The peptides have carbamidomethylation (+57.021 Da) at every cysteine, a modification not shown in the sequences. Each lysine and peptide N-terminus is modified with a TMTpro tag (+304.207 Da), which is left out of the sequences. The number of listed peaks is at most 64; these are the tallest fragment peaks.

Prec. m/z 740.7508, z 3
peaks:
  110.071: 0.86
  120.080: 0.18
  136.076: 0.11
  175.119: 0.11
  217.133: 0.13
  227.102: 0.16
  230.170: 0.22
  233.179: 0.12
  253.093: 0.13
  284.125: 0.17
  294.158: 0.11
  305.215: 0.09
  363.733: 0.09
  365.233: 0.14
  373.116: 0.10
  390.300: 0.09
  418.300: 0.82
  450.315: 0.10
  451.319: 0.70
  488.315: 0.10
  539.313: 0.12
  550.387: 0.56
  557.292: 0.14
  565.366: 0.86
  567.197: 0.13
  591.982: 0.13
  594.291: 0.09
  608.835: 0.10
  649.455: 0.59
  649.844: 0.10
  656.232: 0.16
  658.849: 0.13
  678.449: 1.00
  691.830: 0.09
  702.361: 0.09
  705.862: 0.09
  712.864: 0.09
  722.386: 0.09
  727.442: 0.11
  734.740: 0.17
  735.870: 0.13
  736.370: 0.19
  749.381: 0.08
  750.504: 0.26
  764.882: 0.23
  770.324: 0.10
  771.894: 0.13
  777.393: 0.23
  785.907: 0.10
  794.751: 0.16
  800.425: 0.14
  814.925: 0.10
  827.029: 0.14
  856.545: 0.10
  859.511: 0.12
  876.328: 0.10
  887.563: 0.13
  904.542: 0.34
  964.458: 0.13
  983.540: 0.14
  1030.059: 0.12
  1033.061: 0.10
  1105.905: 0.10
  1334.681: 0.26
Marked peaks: {"imm(H)": 110.071, "imm(F)": 120.080, "internal PE": 227.102, "internal DH": 253.093, "internal PEG": 284.125, "intact tag": 305.215, "internal PCD": 373.116, "a1": 390.300, "b1": 418.300, "y1": 451.319, "y2": 550.387, "b2": 565.366, "y3": 649.455, "y9-H2O^2": 649.844, "internal PEGPCD": 656.232, "y9^2": 658.849, "b3": 678.449, "precursor-H2O^3": 734.740, "b10^2": 735.870, "b10^2 isotope": 736.370, "y4": 750.504, "y11^2": 771.894, "b11-H2O^2": 777.393, "y5": 887.563, "b5": 904.542}
Peptide: LFLPEGPCDHTVVK [high, 99%]
PTMs: only the fixed ones; Chemical formula: C89[13C]14H164N20[15N]4O27S; Precursor mass error: +1.6 ppm; Intensity explained: 64%; Bonds covered: 9 of 13; Source protein: Superkiller complex protein 2 (SKIC2, Q15477); Position in protein: 906-919; Taxon: Homo sapiens; Measured neutral mass: 2219.231 Da

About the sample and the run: The specimen is from Homo sapiens. Sample details: run type: fraction series; material: spinal cord tissue; extract: high-pH reversed-phase peptide fraction; fraction: 06. Enzyme: trypsin. Instrument: Orbitrap Astral, HCD.